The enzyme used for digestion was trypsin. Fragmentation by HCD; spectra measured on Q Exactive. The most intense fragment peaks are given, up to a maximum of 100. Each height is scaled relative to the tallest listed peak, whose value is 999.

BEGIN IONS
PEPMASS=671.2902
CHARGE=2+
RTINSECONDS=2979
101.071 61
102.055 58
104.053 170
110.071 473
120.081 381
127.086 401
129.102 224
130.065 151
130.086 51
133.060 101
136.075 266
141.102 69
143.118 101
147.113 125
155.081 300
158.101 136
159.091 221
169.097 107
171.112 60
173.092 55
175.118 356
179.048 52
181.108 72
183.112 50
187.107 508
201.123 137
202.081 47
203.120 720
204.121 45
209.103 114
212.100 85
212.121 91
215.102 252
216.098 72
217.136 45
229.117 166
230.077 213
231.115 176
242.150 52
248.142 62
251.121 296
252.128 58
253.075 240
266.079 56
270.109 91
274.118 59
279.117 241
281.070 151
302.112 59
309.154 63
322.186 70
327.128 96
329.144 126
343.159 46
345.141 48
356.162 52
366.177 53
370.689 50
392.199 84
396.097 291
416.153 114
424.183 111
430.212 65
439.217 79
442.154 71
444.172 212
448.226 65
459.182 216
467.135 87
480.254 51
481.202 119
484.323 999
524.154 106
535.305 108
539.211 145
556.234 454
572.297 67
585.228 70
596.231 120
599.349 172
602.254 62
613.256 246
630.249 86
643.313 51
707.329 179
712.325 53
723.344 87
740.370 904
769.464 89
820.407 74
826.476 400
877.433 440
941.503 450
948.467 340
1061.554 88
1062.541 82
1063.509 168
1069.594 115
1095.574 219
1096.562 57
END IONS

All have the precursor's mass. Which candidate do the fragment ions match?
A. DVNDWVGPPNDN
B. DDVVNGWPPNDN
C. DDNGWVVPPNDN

Final answer: A, DVNDWVGPPNDN. b and y ions that find a matching peak: 9 for A, 3 for B and 3 for C.

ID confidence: 0.99
Labelled peaks:
ion	m/z
y1	133.060
imm(W)	159.091
a2	187.107
b2	215.102
y2-H2O	230.077
b3	329.144
y4-NH3	442.154
b4	444.172
y4	459.182
y5-NH3	539.211
y5	556.234
y6-NH3	596.231
a5	602.254
y6	613.256
b5	630.249
y7	712.325